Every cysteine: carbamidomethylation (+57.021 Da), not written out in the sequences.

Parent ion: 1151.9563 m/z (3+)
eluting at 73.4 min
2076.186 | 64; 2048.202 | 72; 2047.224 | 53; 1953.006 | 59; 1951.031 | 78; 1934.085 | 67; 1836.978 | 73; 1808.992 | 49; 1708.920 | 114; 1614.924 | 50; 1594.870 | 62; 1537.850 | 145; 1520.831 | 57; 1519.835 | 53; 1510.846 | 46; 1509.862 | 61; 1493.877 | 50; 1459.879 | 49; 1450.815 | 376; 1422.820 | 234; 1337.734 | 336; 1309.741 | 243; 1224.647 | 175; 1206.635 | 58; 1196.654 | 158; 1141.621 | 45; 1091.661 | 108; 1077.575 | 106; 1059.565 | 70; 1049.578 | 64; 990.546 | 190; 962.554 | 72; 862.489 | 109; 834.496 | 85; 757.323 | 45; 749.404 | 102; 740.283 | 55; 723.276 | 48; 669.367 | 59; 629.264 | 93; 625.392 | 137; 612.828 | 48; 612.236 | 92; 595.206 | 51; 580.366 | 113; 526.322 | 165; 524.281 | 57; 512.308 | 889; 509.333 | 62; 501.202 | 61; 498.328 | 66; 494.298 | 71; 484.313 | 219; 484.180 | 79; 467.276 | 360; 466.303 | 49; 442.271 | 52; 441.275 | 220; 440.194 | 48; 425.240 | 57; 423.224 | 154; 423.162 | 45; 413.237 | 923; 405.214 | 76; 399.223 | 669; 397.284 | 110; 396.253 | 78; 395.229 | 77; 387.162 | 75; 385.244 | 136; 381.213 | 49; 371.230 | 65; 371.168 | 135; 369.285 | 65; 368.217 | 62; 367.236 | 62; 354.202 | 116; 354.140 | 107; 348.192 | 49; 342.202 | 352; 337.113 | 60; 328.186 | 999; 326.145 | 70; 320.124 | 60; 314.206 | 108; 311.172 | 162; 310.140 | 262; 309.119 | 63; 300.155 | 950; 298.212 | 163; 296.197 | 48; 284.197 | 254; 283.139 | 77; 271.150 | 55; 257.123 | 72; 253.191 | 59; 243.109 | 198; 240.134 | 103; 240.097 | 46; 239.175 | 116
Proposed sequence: VLDLAIPVNRPGQIQSFLLSGNQNQQSILSGF, probability 45%; else VLDLAIPVNRPGQLQSFLLSGNQNQQSILSGF, probability 45%
Fragment matches, assuming the first:
ion	m/z
y3	310.140
y4	423.224
b3	328.186
b4	441.275
b5	512.308
b6	625.392
b10	1091.661
b15	1614.924
y4-H2O	405.214
b5-H2O	494.298
a5	484.313
internal PGQ	283.139
internal LLS-H2O	296.197
internal LAI	298.212
internal DLA	300.155
internal PVN	311.172
internal LLS	314.206
internal LDL	342.202
internal SFL	348.192
internal QNQ	371.168
internal LLSG	371.230
internal SGNQ	387.162
internal LDLA	413.237
internal PVNR	467.276
internal PGQIQ	524.281

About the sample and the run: Protein digestion was performed with trypsin. Acquired with HCD fragmentation.